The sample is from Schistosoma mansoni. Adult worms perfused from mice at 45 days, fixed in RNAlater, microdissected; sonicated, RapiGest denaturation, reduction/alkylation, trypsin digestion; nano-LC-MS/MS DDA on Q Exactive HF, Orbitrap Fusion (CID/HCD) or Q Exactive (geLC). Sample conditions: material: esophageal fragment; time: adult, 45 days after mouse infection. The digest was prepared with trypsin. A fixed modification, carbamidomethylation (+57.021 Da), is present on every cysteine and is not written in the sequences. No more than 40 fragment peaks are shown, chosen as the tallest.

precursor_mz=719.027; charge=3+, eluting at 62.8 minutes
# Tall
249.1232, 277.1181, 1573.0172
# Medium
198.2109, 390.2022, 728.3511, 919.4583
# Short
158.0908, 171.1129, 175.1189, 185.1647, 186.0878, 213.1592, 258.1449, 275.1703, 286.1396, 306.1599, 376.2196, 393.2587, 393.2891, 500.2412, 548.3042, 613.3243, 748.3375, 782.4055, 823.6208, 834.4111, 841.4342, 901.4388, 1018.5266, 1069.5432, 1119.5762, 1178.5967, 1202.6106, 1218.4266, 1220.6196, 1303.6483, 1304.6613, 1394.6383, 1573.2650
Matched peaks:
275.1703  y2
376.2196  y3
548.3042  y5
782.4055  y7
919.4583  y8
1018.5266  y9
1119.5762  y10
1220.6196  y11
277.1181  b2
390.2022  b3
258.1449  y2-NH3
901.4388  y8-H2O
1202.6106  y11-H2O
249.1232  a2
171.1129  internal GL
185.1647  internal IV-CO
213.1592  internal IV
286.1396  internal VEG
Candidate: FEIVEGLM(+15.99)TTVHSFTATQK, probability 99%
Modified residues: oxidation on M8
Molecular formula: C96H151N23O31S
Calculated monoisotopic mass: 2154.0667 Da
Explained intensity: 56%
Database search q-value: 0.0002
Measured neutral mass: 2154.059 Da
Order taken from the database: F1-E2, V4-M8, S13-F14, T15-A16, Q18-K19
Another precursor seems to contribute: NAMAGLGTNEQDLIDIMGHR [z=3] - y1 175.1189, b2 186.0878, y4 500.2412, y5 613.3243, y6 728.3511, y7 841.4342, y9 1069.5432